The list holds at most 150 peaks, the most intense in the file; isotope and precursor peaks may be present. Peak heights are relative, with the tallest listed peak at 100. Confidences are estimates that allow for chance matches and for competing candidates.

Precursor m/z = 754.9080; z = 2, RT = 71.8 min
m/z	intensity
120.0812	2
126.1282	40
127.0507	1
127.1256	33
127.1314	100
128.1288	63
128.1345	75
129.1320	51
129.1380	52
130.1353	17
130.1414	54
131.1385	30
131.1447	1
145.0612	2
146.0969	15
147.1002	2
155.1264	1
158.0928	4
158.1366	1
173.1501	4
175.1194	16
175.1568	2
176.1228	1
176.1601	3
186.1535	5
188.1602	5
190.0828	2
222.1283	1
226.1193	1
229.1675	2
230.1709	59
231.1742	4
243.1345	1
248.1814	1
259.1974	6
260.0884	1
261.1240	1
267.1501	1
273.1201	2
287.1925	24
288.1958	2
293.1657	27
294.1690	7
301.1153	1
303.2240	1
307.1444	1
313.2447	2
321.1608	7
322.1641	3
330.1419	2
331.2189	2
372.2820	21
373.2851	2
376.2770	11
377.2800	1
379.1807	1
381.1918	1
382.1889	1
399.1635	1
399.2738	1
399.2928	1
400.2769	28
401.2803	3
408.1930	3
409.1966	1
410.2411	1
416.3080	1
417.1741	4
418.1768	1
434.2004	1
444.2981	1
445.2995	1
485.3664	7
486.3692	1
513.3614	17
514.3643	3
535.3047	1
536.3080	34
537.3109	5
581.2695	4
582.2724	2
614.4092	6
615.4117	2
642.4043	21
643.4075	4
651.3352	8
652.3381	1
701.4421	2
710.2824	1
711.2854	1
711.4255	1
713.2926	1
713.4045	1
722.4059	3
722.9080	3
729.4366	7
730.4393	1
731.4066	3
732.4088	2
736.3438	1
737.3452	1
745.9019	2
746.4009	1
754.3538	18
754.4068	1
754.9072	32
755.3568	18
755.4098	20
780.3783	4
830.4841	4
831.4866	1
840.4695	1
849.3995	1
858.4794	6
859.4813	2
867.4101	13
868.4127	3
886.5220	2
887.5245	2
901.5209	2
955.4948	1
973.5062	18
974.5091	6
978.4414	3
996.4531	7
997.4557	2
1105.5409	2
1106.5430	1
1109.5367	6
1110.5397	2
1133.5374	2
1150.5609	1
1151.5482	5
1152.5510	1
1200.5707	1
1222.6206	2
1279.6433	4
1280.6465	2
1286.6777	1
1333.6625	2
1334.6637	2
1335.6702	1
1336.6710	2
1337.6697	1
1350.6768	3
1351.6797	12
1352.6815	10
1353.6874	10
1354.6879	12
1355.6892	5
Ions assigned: {"376.2770": "y1", "536.3080": "y2", "651.3352": "y3", "780.3783": "y4", "867.4101": "y5", "996.4531": "y6", "1109.5367": "y7", "1222.6206": "y8", "287.1925": "b1", "400.2769": "b2", "513.3614": "b3", "642.4043": "b4", "729.4366": "b5", "858.4794": "b6", "973.5062": "b7", "1133.5374": "b8", "849.3995": "y5-H2O", "978.4414": "y6-H2O", "711.4255": "b5-H2O", "840.4695": "b6-H2O", "955.4948": "b7-H2O", "259.1974": "a1", "372.2820": "a2", "485.3664": "a3", "614.4092": "a4", "701.4421": "a5", "830.4841": "a6", "1105.5409": "a8", "745.9019": "precursor-H2O²⁺", "754.9072": "precursor²⁺", "243.1345": "internal LE", "230.1709": "tag ion", "126.1282": "reporter", "127.1256": "reporter", "127.1314": "reporter", "128.1288": "reporter", "128.1345": "reporter", "129.1320": "reporter", "129.1380": "reporter", "130.1353": "reporter", "130.1414": "reporter", "131.1385": "reporter", "131.1447": "reporter", "231.1742": "tag ion iso1", "288.1958": "b1 iso1", "373.2851": "a2 iso1", "377.2800": "y1 iso1", "401.2803": "b2 iso1", "486.3692": "a3 iso1", "514.3643": "b3 iso1", "537.3109": "y2 iso1", "615.4117": "a4 iso1", "643.4075": "b4 iso1", "652.3381": "y3 iso1", "730.4393": "b5 iso1", "746.4009": "precursor-H2O²⁺ iso1", "755.4098": "precursor²⁺ iso1", "831.4866": "a6 iso1", "859.4813": "b6 iso1", "868.4127": "y5 iso1", "974.5091": "b7 iso1", "997.4557": "y6 iso1", "1106.5430": "a8 iso1", "1110.5397": "y7 iso1"}
Possible identities: {"(tmt)-GLLESEDC(cam)K(tmt)": "very strong, 99%"}
Chemical formula: C58[13C]8H111N13[15N]2O22S; Mass error: +3.7 ppm; Intensity explained: 76%; Backbone bonds with an ion: 8 of 8; Neutral mass: 1507.801 Da; Order not shown by the fragments: none

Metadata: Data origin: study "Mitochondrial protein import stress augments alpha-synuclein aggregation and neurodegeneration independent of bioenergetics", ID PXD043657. Source organism: Mus musculus. Peptides were produced with trypsin as the protease. Mass spectrometer used: Orbitrap Fusion Lumos.